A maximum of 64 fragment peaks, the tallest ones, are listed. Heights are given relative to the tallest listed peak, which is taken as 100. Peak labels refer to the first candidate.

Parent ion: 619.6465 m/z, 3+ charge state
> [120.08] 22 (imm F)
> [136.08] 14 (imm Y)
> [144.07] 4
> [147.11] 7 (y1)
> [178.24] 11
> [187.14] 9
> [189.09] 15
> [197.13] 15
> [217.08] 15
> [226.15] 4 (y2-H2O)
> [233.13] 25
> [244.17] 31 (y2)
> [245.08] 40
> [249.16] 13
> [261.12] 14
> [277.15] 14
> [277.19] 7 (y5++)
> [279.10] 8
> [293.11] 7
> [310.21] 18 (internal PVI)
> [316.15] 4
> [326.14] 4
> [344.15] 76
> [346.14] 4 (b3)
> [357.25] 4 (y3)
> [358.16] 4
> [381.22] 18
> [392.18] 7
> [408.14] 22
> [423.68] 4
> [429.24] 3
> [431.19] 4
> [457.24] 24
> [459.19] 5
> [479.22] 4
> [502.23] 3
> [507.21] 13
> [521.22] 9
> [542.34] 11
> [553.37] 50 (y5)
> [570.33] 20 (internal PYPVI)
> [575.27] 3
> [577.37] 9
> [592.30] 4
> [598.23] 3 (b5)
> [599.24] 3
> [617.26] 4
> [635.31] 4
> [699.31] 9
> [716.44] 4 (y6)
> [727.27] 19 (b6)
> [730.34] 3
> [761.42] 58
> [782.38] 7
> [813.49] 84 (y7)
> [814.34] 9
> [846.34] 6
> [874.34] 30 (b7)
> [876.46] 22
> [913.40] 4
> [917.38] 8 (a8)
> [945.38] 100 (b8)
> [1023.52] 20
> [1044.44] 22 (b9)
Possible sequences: {"MDVDHEFAVPYPVIPK": "99%"}
Precursor error: -0.1 ppm
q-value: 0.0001
Protein: U4/U6 small nuclear ribonucleoprotein Prp31 (LOC113504382, A0A7E5WNU7)
Residues: 27-42
Species: Trichoplusia ni
Precursor neutral mass: 1855.918 Da
Residues the ladder does not order: M1-V3, D4-H5, P12-V13

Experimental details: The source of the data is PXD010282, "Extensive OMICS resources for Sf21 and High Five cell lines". Species listed for the study: Spodoptera frugiperda and Trichoplusia ni. Sample conditions: strain: High Five; material: cells; extract: tryptic peptides, high pH reversed-phase prefractionated; method: MaxQuant Andromeda peak list, HCD FTMS. Cleaved with trypsin. Charge deconvolution was applied to those fragments whose charge was readable.